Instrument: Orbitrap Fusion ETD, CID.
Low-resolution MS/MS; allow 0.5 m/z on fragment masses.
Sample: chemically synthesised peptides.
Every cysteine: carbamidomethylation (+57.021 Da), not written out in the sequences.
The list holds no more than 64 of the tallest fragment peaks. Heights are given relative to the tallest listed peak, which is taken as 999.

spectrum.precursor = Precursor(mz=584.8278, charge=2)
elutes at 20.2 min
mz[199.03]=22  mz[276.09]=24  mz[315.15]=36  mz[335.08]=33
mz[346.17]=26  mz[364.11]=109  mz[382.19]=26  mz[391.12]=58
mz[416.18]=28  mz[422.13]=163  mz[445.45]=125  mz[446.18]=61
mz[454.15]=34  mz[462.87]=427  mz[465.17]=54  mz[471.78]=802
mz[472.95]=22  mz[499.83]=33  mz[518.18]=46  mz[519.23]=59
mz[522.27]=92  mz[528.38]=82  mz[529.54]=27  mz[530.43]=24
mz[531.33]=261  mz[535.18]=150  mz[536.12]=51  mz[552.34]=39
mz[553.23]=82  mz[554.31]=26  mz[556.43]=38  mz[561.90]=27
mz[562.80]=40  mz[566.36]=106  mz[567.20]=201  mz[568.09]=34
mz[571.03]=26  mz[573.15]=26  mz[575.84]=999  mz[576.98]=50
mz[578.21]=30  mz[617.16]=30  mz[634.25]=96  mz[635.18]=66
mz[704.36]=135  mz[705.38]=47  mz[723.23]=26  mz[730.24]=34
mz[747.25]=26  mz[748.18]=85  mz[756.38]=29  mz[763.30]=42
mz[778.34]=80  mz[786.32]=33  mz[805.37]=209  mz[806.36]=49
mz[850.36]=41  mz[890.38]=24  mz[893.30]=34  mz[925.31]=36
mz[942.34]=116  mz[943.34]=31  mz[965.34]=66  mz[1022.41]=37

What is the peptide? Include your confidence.
IIHTGQQPFK
Confidence: very strong
Not ruled out: none in contention

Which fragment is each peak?
199.03	a2
276.09	y2-H2O
346.17	b3-H2O
364.11	b3
391.12	y3
462.87	y8-H2O(2+)
465.17	b4
471.78	y8(2+)
519.23	y4
522.27	b5
528.38	y9(2+)
575.84	parent-H2O(2+)
704.36	y6
705.38	y6 13C
778.34	b7
805.37	y7
806.36	y7 13C
942.34	y8
943.34	y8 13C
1022.41	b9

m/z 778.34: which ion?
The peak at m/z 778.34 belongs to b7, i.e. the first 7 residues (IIHTGQQ), charge 1+.

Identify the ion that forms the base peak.
Ion: parent-H2O(2+). m/z: 575.84. Corresponds to the whole peptide after loss of water.

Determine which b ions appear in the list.
b3, b4, b5, b7 and b9.

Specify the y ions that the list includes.
y3, y4, y6, y7, y8 and y9.